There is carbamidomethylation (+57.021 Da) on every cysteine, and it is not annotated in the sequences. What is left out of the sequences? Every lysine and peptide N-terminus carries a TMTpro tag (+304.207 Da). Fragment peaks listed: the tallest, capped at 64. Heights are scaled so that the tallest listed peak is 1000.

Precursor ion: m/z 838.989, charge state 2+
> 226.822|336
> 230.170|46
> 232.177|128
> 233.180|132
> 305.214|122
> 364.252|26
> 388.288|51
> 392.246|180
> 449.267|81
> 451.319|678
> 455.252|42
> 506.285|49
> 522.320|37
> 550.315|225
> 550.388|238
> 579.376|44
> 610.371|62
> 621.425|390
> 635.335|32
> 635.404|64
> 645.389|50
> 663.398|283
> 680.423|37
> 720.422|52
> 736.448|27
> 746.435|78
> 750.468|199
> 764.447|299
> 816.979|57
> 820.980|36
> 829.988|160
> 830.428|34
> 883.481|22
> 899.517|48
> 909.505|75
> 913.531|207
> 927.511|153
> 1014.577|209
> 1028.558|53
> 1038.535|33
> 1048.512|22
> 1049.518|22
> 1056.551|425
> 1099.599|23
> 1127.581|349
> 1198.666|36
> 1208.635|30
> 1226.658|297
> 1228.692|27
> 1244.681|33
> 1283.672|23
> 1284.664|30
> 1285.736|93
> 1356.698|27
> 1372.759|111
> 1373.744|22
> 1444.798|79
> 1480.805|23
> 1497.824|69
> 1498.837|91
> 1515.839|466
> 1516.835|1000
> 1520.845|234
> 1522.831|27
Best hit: SGTLTYEAVK
Match probability: 99%
Modified residues: only the fixed ones; Calculated monoisotopic mass: 1675.9642 Da; Cleavages seen: 9 of 9; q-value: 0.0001; Measured neutral mass: 1675.963 Da; Residues whose order the peaks leave open: none
Assigned peaks:
  305.214 tag ion
  364.252 a1
  392.246 b1
  449.267 b2
  451.319 y1
  522.320 a3
  550.315 b3
  550.388 y2
  621.425 y3
  635.404 a4
  645.389 b4-18
  663.398 b4
  736.448 a5
  746.435 b5-18
  750.468 y4
  764.447 b5
  829.988 p-18(2+)
  899.517 a6
  909.505 b6-18
  913.531 y5
  927.511 b6
  1014.577 y6
  1028.558 a7
  1038.535 b7-18
  1056.551 b7
  1099.599 a8
  1127.581 b8
  1198.666 a9
  1226.658 b9
  1285.736 y9

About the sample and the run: Protease for the digest: trypsin. Data acquired on Orbitrap Fusion Lumos.